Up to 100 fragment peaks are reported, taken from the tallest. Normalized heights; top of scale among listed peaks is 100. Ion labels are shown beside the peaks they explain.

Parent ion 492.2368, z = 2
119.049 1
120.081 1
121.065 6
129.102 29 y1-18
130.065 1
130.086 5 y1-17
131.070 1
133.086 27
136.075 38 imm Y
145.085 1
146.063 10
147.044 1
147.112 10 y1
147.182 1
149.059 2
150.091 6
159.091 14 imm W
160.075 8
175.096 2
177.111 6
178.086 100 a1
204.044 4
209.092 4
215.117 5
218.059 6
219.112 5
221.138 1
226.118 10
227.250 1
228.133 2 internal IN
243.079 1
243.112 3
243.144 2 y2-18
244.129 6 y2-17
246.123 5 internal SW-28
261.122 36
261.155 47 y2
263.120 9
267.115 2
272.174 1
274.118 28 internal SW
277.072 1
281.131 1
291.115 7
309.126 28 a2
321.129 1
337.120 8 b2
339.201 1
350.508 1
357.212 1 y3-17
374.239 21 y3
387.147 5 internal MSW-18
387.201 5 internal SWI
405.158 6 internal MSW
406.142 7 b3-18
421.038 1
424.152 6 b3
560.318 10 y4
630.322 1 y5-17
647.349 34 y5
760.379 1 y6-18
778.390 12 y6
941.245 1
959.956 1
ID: [+42.0106]-YMSWINK
Estimated confidence: almost certain
Modified residues: acetylation on the N-terminus
Calculated mass: 982.4582 Da
Share of listed intensity explained: 71%
Bond coverage: 6 of 6
Neutral mass: 982.459 Da

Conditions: The sample was sourced from Homo sapiens. Enzymatic digestion was performed using trypsin. Fragmentation technique: HCD.